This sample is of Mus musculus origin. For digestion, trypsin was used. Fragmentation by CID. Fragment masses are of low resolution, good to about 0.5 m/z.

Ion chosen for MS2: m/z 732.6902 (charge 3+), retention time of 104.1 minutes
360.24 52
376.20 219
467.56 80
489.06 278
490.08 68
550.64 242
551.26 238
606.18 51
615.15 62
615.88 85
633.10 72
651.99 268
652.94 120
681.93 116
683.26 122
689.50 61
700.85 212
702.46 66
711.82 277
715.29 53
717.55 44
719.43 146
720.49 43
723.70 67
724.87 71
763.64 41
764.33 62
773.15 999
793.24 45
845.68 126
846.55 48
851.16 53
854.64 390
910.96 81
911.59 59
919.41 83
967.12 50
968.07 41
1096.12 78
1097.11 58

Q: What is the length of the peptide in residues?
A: Peptide length = 17 residues.

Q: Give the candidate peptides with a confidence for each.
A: (ac)-MDAEYPAFEPPLC(cam)SGLK(tmt) (99%)

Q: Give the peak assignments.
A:
* 376.20 = y1
* 489.06 = y2 or b4
* 550.64 = y8(2+)
* 606.18 = y9-18(2+)
* 633.10 = y4
* 651.99 = b5
* 652.94 = b5+i
* 715.29 = y11-18(2+)
* 763.64 = y12-18(2+)
* 773.15 = y12(2+) or b13-18(2+)
* 793.24 = y5
* 854.64 = y13(2+) or b15(2+)
* 910.96 = b16(2+)
* 919.41 = y14(2+)
* 967.12 = b8
* 1096.12 = b9
* 1097.11 = b9+i

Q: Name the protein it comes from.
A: Transmembrane protein 181A (Tmem181a, A0A338P7C9), residues 1 to 17.